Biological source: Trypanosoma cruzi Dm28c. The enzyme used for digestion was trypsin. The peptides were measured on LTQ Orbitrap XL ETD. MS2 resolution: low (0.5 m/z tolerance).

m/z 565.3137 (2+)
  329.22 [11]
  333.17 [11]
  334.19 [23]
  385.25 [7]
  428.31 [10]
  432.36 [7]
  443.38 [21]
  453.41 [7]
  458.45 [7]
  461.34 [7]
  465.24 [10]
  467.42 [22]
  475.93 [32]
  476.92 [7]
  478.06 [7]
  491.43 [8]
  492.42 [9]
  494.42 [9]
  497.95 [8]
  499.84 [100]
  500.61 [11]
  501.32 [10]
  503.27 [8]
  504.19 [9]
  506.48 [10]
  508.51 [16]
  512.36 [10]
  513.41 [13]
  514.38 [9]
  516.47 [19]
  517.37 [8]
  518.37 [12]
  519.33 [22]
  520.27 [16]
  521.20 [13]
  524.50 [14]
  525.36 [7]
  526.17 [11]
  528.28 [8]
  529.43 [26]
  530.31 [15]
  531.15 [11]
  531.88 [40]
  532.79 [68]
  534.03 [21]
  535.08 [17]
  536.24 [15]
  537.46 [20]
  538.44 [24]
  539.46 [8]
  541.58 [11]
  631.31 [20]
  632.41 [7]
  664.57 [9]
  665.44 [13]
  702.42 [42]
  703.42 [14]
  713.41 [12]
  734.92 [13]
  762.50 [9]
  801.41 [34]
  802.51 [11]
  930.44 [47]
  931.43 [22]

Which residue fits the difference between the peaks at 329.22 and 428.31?
The step is 99.09; valine (V) has residue mass 99.07 and matches it.

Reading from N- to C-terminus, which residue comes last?
Arginine (R).

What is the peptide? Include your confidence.
AKEVADEVLR
Assignment confidence: 99%

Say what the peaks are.
930.44 -> y8, 702.42 -> y6, 801.41 -> y7, 931.43 -> y8 13C, 631.31 -> y5, 703.42 -> y6 13C, 802.51 -> y7 13C, 329.22 -> b3, 428.31 -> b4, 632.41 -> y5 13C

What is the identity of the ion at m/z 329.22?
m/z: 329.22 | Ion: b3 | Description: the first 3 residues (AKE), charge 1+

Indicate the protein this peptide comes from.
FAD-binding FR-type domain-containing protein (TCDM_07893, V5ATK8), residues 66 to 75.

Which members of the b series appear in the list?
b3 and b4.

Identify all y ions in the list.
y5, y6, y7 and y8.